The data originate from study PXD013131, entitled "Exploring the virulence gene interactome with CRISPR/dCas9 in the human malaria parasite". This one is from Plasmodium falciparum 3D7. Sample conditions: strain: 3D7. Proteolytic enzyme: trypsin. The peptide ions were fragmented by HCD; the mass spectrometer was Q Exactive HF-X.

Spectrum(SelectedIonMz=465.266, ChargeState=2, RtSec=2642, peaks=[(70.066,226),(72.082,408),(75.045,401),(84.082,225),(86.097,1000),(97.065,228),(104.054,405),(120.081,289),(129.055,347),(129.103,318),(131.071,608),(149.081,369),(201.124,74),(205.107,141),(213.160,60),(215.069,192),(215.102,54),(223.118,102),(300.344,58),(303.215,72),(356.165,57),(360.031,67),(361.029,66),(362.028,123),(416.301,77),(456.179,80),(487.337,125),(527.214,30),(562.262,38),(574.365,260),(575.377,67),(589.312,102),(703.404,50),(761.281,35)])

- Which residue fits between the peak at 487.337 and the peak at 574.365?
  The spacing of 87.028 matches serine (S), whose residue mass is 87.032.

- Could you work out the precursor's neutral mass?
  928.517 Da, obtained as 2 × (m/z − 1.00728).

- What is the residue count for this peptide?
  The peptide has 8 residues.

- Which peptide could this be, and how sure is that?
  [Gln->pyro-Glu]-QLMSAIRK (prob. 99%)

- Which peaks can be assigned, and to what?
  303.215 is y2; 416.301 is y3; 487.337 is y4; 574.365 is y5; 356.165 is b3; 129.103 is y1-H2O; 84.082 is immonium K-NH3; 86.097 is immonium L/I; 104.054 is immonium M

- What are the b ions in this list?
  b3.

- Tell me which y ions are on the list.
  y2, y3, y4 and y5.